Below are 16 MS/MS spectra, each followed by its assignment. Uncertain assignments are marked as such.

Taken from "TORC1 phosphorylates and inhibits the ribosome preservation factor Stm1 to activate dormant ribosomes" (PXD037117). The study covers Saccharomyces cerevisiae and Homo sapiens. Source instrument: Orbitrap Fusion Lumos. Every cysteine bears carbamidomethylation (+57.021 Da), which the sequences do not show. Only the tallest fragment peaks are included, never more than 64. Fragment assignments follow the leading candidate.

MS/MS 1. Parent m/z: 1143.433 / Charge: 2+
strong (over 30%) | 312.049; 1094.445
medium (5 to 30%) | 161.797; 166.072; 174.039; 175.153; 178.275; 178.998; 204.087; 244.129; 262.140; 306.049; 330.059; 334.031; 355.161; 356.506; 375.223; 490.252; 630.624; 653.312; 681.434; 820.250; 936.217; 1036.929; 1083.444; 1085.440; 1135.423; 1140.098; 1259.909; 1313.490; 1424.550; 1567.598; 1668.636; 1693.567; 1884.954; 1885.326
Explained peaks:
* 262.14 = y2
* 375.22 = y3
* 490.25 = y4
* 653.31 = y5
* 1083.44 = y9
* 1313.49 = y11
* 244.13 = b2
* 1567.60 = y14-H3PO4
* 1668.64 = y15-H3PO4
* 1036.93 = y18-H3PO4++
* 355.16 = b3-H2O
* 1094.45 = p-H3PO4++
Hits:
  DKEFTGS[Phospho]QDDGEDEYDLDK, likely
  DKEFT[Phospho]GSQDDGEDEYDLDK, unlikely
The doubt is over which residue is modified.

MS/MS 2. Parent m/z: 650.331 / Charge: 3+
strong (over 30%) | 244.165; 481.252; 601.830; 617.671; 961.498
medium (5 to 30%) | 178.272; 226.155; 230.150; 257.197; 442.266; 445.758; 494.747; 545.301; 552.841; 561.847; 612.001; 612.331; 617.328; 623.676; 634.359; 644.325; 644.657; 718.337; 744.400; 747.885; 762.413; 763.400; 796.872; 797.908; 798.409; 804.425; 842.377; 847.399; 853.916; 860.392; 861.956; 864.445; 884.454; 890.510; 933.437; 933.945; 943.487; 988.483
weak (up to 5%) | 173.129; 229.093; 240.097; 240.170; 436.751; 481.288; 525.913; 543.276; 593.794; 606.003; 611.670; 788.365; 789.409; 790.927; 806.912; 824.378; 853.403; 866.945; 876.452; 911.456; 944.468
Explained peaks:
* 244.17 = y2
* 634.36 = y5
* 763.40 = y6
* 864.45 = y7
* 961.50 = y8
* 481.25 = y8++
* 545.30 = y9++
* 257.20 = b2
* 860.39 = b7
* 988.48 = b8
* 494.75 = b8++
* 543.28 = b9++
* 593.79 = b10++
* 796.87 = b13++
* 853.40 = b14++
* 226.16 = y2-H2O
* 617.33 = y5-NH3
* 943.49 = y8-H2O
* 944.47 = y8-NH3
* 797.91 = y14-H3PO4++
* 861.96 = y15-H3PO4++
* 240.17 = b2-NH3
* 762.41 = b7-H3PO4
* 842.38 = b7-H2O
* 890.51 = b8-H3PO4
* 445.76 = b8-H3PO4++
* 747.89 = b13-H3PO4++
* 788.37 = b13-NH3++
* 804.43 = b14-H3PO4++
* 617.67 = p-H3PO4+++
* 644.33 = p-H2O+++
* 644.66 = p-NH3+++
* 230.15 = internal-TK
* 718.34 = internal-PTEYNL
* 798.41 = y14-H3PO4++ iso1
* 853.92 = b14++ iso1
Hits:
  KKS[Phospho]FSTTKPTEYNLPK, possible
  KKSFS[Phospho]TTKPTEYNLPK, unlikely
  KKSFST[Phospho]TKPTEYNLPK, unlikely
The doubt is over which residue is modified.

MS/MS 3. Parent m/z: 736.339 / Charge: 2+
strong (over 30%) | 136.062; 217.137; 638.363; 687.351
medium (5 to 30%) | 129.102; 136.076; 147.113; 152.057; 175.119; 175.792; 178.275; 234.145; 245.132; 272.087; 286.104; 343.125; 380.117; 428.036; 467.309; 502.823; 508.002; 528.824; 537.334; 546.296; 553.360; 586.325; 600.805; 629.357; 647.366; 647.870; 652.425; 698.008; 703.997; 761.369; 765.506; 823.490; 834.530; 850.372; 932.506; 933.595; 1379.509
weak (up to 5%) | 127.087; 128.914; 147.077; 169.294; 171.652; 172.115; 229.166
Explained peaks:
* 175.12 = y1
* 553.36 = y4
* 652.43 = y5
* 765.51 = y6
* 932.51 = y7
* 834.53 = y7-H3PO4
* 933.60 = y8-H3PO4
* 467.31 = y8-H3PO4++
* 502.82 = y9-H3PO4++
* 586.33 = y10-H3PO4++
* 272.09 = b3-H3PO4
* 343.13 = b4-H3PO4
* 687.35 = p-H3PO4++
Hits:
  SDS[Phospho]AVS[Phospho]IVHLKR, probable
  S[Phospho]DSAVS[Phospho]IVHLKR, unlikely
The doubt is over which residue is modified.
Monoisotopic mass: 1470.6633 Da; Order taken from the database: S1-V5, H9-K11

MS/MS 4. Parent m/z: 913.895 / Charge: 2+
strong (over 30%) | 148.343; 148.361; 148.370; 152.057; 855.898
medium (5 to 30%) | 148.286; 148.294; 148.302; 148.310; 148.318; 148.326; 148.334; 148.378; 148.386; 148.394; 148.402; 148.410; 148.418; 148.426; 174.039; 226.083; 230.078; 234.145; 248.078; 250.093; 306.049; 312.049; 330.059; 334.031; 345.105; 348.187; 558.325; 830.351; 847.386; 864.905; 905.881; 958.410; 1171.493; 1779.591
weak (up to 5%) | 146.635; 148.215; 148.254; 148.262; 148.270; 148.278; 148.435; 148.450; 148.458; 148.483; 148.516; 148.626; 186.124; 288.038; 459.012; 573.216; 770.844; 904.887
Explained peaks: none made
Hits: no confident match

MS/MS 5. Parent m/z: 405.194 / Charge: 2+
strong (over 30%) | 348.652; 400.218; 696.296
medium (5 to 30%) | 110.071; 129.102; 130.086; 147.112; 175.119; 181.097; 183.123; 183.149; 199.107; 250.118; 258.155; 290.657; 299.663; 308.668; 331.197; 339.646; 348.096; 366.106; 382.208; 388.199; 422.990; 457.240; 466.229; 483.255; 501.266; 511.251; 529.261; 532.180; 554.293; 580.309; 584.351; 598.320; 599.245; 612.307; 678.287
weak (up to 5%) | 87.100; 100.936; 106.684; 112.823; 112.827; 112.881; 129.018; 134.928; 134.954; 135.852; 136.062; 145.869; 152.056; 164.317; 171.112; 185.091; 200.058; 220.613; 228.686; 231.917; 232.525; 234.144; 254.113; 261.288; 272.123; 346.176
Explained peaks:
* 147.11 = y1
* 599.25 = y5
* 696.30 = y6
* 348.65 = y6++
* 129.10 = y1-H2O
* 130.09 = y1-NH3
* 501.27 = y5-H3PO4
* 598.32 = y6-H3PO4
* 678.29 = y6-H2O
* 299.66 = y6-H3PO4++
* 339.65 = y6-H2O++
* 183.15 = a2
* 254.11 = internal-AEA-H2O
* 272.12 = internal-AEA
Hits:
  IPAEAT[Phospho]K, confident
Monoisotopic mass: 808.3732 Da; Order taken from the database: A3-T6

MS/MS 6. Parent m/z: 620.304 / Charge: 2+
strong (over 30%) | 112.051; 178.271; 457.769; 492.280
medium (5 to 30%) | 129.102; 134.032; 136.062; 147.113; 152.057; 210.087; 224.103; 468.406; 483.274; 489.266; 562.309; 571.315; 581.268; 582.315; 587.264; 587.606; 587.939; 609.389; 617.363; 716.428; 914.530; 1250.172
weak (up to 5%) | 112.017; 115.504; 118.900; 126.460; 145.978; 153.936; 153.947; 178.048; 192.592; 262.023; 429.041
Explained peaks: none made
Hits: no reliable match

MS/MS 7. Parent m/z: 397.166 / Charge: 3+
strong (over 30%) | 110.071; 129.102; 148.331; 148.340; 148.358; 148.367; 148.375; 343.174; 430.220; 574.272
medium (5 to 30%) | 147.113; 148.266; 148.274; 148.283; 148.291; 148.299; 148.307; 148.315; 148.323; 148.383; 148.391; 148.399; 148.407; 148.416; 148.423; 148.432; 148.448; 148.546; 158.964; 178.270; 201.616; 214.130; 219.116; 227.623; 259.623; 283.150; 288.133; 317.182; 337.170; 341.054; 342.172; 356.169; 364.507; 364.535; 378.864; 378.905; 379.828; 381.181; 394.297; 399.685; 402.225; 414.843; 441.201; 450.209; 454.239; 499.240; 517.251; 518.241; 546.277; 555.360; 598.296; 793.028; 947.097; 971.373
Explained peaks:
* 147.11 = y1
* 381.18 = y3
* 518.24 = y4
* 259.62 = y4++
* 288.13 = y5++
* 214.13 = b2
* 129.10 = y1-H2O
* 317.18 = y3-CH4SO
* 454.24 = y4-CH4SO
* 227.62 = y4-CH4SO++
* 598.30 = y6-CH4SO
* 283.15 = b3-H3PO4
* 430.22 = b4-H3PO4
* 517.25 = b5-H3PO4
* 574.27 = b6-H3PO4
* 356.17 = b7-H3PO4++
* 399.69 = b8-H3PO4++
* 364.51 = p-H3PO4+++
* 110.07 = H immonium
Hits:
  RGS[Phospho]FSGHSM[Oxidation]K, likely
  RGSFS[Phospho]GHSM[Oxidation]K, unlikely
The doubt is over which residue is modified.

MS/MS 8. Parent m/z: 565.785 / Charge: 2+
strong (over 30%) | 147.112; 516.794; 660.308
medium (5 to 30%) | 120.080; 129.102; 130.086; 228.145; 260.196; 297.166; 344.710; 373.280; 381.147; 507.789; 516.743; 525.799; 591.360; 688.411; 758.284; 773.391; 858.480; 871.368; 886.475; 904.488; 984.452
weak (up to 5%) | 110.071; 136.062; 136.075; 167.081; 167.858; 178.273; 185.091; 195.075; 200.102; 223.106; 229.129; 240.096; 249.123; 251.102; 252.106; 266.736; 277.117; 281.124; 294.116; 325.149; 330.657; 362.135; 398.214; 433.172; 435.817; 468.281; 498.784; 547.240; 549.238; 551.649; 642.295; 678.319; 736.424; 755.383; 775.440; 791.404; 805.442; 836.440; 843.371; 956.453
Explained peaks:
* 147.11 = y1
* 260.20 = y2
* 373.28 = y3
* 736.42 = y6
* 228.15 = b2
* 758.28 = b6
* 871.37 = b7
* 984.45 = b8
* 129.10 = y1-H2O
* 130.09 = y1-NH3
* 805.44 = y7-H3PO4
* 956.45 = y8-H2O
* 297.17 = b3-H3PO4
* 398.21 = b4-H3PO4
* 660.31 = b6-H3PO4
* 330.66 = b6-H3PO4++
* 773.39 = b7-H3PO4
* 886.48 = b8-H3PO4
* 843.37 = a7
* 516.79 = p-H3PO4++
* 249.12 = internal-TF
* 120.08 = F immonium
Hits:
  RAS[Phospho]TFDLLK, probable
Monoisotopic mass: 1129.5533 Da; Order taken from the database: R1-A2, T4-D6

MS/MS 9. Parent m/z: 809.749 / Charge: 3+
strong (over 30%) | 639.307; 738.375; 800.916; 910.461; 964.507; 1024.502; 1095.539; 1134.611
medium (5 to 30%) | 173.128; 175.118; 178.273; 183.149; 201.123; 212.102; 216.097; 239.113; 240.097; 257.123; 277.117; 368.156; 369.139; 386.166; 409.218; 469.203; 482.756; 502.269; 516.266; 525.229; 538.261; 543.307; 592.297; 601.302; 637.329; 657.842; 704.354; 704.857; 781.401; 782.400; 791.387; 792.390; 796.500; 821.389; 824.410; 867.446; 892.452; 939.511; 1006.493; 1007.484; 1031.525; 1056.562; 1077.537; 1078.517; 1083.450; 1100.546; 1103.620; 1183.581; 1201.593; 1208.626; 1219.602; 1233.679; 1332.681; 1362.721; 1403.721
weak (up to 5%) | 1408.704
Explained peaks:
* 175.12 = y1
* 409.22 = y3
* 538.26 = y4
* 639.31 = y5
* 738.38 = y6
* 910.46 = y8
* 1024.50 = y9
* 1095.54 = y10
* 1208.63 = y11
* 201.12 = b2
* 821.39 = b7
* 1031.53 = b9
* 516.27 = b9++
* 1219.60 = b11
* 1332.68 = b12
* 1403.72 = b13
* 792.39 = y7-NH3
* 892.45 = y8-H2O
* 1006.49 = y9-H2O
* 1007.48 = y9-NH3
* 1077.54 = y10-H2O
* 1078.52 = y10-NH3
* 1100.55 = b10-H2O
* 1201.59 = b11-H2O
* 601.30 = b11-H2O++
* 657.84 = b12-H2O++
* 173.13 = a2
* 216.10 = internal-NT
Hits:
  SISS[Phospho]PRLPLSTLANTAVTESFR, likely
  SIS[Phospho]SPRLPLSTLANTAVTESFR, unlikely
The doubt is over which residue is modified.

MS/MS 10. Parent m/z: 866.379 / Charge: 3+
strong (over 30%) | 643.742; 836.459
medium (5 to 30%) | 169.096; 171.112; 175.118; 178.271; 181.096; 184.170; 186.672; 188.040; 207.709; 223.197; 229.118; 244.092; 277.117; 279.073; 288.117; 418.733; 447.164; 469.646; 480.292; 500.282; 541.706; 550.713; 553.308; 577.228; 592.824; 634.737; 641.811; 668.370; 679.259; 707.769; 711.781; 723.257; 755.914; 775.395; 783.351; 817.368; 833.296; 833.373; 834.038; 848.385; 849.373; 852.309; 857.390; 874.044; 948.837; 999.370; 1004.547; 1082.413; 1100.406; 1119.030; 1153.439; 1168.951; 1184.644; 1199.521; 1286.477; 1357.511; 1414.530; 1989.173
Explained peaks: none made
Hits: unidentified

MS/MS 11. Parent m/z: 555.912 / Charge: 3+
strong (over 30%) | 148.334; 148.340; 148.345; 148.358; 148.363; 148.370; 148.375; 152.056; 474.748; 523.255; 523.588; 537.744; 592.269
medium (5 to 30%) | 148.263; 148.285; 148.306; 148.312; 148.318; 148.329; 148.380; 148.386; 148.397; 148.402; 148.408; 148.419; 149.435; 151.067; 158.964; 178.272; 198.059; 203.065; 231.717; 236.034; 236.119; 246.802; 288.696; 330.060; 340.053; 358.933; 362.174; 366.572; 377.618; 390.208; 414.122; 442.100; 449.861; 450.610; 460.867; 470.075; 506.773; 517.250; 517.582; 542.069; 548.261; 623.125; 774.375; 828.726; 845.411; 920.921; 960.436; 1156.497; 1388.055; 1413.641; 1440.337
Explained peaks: none made
Hits: no peptide assigned

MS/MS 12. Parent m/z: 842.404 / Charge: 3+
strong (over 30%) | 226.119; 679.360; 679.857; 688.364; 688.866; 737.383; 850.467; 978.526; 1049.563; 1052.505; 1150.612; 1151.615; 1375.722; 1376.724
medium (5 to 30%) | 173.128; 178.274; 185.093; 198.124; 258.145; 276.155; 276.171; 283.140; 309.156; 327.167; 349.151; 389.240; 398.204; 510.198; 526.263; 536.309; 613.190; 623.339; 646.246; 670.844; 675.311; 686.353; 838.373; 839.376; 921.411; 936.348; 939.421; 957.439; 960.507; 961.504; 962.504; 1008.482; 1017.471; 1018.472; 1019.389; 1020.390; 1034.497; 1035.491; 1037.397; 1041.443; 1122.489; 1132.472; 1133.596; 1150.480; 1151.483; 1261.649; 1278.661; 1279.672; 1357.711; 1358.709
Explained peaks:
* 276.16 = y2
* 389.24 = y3
* 536.31 = y4
* 623.34 = y5
* 737.38 = y6
* 850.47 = y7
* 978.53 = y8
* 1049.56 = y9
* 1150.61 = y10
* 1278.66 = y11
* 1375.72 = y12
* 688.36 = y12++
* 276.17 = b2
* 936.35 = b7
* 1037.40 = b8
* 1150.48 = b9
* 838.37 = b14++
* 258.15 = y2-H2O
* 960.51 = y8-H2O
* 961.50 = y8-NH3
* 1261.65 = y11-NH3
* 1357.71 = y12-H2O
* 679.36 = y12-H2O++
* 679.86 = y12-NH3++
* 675.31 = b6-H3PO4
* 939.42 = b8-H3PO4
* 1019.39 = b8-H2O
* 510.20 = b8-H2O++
* 1052.51 = b9-H3PO4
* 1132.47 = b9-H2O
* 1122.49 = a9
* 198.12 = internal-PQ-CO
* 226.12 = internal-PQ
* 309.16 = internal-PQT-H2O
* 327.17 = internal-PQT
* 349.15 = internal-NSF
* 398.20 = internal-PQTA
* 526.26 = internal-PQTAQ
* 688.87 = y12++ iso1
* 962.50 = y8-NH3 iso1
* 1020.39 = b8-H2O iso1
* 1151.48 = b9 iso1
* 1151.62 = y10 iso1
* 1279.67 = y11 iso1
* 1376.72 = y12 iso1
Hits:
  FKS[Phospho]TDNYTLPQTAQLNSFLEK, likely
  FKST[Phospho]DNYTLPQTAQLNSFLEK, unlikely
The doubt is over which residue is modified.

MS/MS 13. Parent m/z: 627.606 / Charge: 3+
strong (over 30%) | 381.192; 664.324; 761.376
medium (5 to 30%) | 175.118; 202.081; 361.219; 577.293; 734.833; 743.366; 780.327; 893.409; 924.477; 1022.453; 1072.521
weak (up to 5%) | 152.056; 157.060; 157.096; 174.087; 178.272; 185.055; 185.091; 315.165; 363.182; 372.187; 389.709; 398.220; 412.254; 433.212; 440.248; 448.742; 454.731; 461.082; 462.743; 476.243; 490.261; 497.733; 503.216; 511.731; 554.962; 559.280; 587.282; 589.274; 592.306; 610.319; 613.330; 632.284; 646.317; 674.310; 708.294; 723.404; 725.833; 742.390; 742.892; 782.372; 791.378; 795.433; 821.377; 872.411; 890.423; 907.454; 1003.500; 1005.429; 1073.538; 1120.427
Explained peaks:
* 175.12 = y1
* 361.22 = y3
* 490.26 = y4
* 577.29 = y5
* 664.32 = y6
* 761.38 = y7
* 381.19 = y7++
* 890.42 = y8
* 1003.50 = y9
* 202.08 = b2
* 315.17 = b3
* 1120.43 = b9
* 559.28 = y5-H2O
* 646.32 = y6-H2O
* 743.37 = y7-H2O
* 372.19 = y7-H2O++
* 872.41 = y8-H2O
* 1072.52 = y10-H3PO4
* 734.83 = y13-H3PO4++
* 791.38 = y14-H3PO4++
* 185.06 = b2-NH3
* 613.33 = b6-H3PO4
* 780.33 = b7-H3PO4
* 893.41 = b8-H3PO4
* 1022.45 = b9-H3PO4
* 511.73 = b9-H3PO4++
* 174.09 = a2
* 157.10 = internal-PS-CO
* 185.09 = internal-PS
* 1073.54 = y10-H3PO4 iso1
Hits:
  SNIS[Phospho]TKS[Phospho]LEPSSESVR, likely
  SNIST[Phospho]KS[Phospho]LEPSSESVR, unlikely
The doubt is over which residue is modified.

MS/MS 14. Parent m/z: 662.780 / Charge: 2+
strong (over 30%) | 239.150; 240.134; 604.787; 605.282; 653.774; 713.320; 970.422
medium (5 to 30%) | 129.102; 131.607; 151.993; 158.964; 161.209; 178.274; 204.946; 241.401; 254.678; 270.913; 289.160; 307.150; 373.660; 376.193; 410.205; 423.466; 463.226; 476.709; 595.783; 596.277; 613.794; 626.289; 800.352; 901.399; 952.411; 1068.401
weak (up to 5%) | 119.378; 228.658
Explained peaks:
* 289.16 = y3
* 376.19 = y4
* 463.23 = y5
* 626.29 = y6
* 713.32 = y7
* 800.35 = y8
* 901.40 = y9
* 1068.40 = y10
* 970.42 = y10-H3PO4
* 239.15 = b2-H2O
* 240.13 = b2-NH3
* 613.79 = p-H3PO4++
* 653.77 = p-H2O++
Hits:
  QKS[Phospho]TSSYSSGGR, probable
Monoisotopic mass: 1323.5456 Da; Order taken from the database: Q1-K2, G10-R12

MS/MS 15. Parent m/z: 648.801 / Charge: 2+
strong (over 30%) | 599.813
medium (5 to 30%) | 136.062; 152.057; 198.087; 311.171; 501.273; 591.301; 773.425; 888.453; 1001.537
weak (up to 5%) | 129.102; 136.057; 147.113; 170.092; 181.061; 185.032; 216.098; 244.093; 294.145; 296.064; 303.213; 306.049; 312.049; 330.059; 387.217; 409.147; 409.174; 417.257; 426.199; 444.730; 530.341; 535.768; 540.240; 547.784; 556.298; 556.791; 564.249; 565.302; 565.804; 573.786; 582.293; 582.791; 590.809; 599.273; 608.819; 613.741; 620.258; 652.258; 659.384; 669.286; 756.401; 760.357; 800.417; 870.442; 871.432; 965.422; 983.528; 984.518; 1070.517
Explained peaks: none made
Hits: no confident match

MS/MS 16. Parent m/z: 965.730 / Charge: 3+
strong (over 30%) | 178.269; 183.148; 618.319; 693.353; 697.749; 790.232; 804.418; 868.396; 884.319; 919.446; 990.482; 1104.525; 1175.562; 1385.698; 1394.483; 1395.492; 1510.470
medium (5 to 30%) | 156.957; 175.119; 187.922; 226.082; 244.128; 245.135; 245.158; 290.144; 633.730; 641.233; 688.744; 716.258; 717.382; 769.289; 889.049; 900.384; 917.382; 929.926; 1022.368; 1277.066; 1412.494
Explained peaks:
* 175.12 = y1
* 290.14 = y2
* 618.32 = y5
* 717.38 = y6
* 804.42 = y7
* 919.45 = y8
* 990.48 = y9
* 1104.53 = y10
* 1175.56 = y11
* 1385.70 = y13
* 693.35 = y13++
* 641.23 = b5
* 769.29 = b6
* 884.32 = b7
* 1510.47 = b12
* 1412.49 = b12-H3PO4
Hits:
  HMQDEQDSS[Phospho]ENEPIANADSVTNIDR, possible
  HMQDEQDS[Phospho]SENEPIANADSVTNIDR, possible
The doubt is over which residue is modified.